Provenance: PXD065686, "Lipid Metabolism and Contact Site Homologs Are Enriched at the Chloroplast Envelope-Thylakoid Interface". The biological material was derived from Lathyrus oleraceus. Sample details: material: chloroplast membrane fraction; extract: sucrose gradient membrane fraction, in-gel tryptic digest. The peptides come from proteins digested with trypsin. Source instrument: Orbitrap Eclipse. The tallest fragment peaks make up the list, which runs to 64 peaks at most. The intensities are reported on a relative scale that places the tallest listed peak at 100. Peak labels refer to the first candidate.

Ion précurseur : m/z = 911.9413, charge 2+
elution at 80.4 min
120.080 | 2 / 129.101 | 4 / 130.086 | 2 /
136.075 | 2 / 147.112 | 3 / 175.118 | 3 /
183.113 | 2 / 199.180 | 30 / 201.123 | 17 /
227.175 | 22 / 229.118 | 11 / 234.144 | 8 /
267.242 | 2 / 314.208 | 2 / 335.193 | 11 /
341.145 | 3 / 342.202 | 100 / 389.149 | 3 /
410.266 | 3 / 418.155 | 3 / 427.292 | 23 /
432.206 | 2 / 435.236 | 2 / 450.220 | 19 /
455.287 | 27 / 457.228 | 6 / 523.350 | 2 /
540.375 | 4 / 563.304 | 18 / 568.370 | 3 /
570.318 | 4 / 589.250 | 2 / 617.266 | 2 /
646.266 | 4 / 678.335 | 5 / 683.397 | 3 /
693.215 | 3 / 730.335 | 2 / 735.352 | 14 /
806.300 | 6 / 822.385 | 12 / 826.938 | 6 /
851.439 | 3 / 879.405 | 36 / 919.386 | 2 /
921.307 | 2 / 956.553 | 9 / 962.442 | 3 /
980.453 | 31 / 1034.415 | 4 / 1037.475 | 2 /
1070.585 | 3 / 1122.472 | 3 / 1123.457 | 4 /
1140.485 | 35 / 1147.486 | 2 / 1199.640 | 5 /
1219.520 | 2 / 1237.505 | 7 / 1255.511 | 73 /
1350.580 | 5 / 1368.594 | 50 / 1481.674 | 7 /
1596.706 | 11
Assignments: 147.11 = y1, 234.14 = y2, 335.19 = y3, 450.22 = y4, 563.30 = y5, 678.34 = y6, 735.35 = y7, 822.39 = y8, 879.41 = y9, 980.45 = y10, 1140.49 = y11, 1255.51 = y12, 1368.59 = y13, 1481.67 = y14, 1596.71 = y15, 227.18 = b2, 342.20 = b3, 455.29 = b4, 568.37 = b5, 683.40 = b6, 129.10 = y1-H2O, 130.09 = y1-NH3, 432.21 = y4-H2O, 962.44 = y10-H2O, 1122.47 = y11-H2O, 1123.46 = y11-NH3, 1237.51 = y12-H2O, 1350.58 = y13-H2O, 199.18 = a2, 314.21 = a3, 427.29 = a4, 540.38 = a5, 201.12 = int LD-CO, 229.12 = int LD, 389.15 = int LDC(+57.02), 457.23 = int DILD
Proposed sequence: ILDILDC(+57.02)TGSGDIDTSK, 0.99
Formula: C75H127N19O31S
Calculated monoisotopic mass: 1821.8666 Da
Bonds covered: 15 of 16
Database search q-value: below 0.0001
Neutral mass: 1821.868 Da
Residues whose order the peaks leave open: none